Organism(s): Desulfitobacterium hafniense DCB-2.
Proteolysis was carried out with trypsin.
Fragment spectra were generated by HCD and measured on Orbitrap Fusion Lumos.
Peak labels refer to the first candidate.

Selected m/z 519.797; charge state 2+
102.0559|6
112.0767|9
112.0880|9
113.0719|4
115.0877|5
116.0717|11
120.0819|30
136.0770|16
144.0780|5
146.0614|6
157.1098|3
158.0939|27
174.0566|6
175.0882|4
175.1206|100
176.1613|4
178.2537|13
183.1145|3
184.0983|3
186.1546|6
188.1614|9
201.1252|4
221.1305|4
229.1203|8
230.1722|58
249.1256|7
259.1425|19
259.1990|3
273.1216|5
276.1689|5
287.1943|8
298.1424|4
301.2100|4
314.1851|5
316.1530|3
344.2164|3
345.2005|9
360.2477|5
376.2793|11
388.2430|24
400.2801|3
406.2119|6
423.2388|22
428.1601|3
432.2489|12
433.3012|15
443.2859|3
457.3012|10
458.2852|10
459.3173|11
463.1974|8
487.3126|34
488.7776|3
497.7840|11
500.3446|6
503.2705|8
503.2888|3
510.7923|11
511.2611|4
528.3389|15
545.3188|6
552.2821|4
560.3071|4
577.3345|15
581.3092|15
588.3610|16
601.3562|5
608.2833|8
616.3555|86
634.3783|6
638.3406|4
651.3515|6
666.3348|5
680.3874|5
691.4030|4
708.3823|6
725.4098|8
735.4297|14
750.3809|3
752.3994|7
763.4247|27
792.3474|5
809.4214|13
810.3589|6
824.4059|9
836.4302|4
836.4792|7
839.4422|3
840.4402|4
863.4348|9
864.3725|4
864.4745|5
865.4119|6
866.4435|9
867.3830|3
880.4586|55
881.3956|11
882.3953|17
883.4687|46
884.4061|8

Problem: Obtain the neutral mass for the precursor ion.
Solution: By the relation M = (m/z − 1.00728) × 2, M is 1037.579 Da.

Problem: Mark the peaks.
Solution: 102.0559 [imm. E], 112.0880 [imm. R-NH3], 120.0819 [imm. F], 157.1098 [y1-H2O], 158.0939 [y1-NH3], 175.1206 [y1], 230.1722 [whole tag], 259.1425 [y2-NH3], 259.1990 [a1], 276.1689 [y2], 287.1943 [b1], 360.2477 [a2], 388.2430 [b2], 406.2119 [y3-NH3], 423.2388 [y3], 459.3173 [a3], 487.3126 [b3], 510.7923 [parent-H2O²⁺], 552.2821 [y4], 588.3610 [a4], 616.3555 [b4], 651.3515 [y5], 735.4297 [a5], 752.3994 [y6], 763.4247 [b5], 836.4792 [a6], 864.4745 [b6]

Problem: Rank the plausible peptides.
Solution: {"(+229.16)-GTVEFTR": 0.99}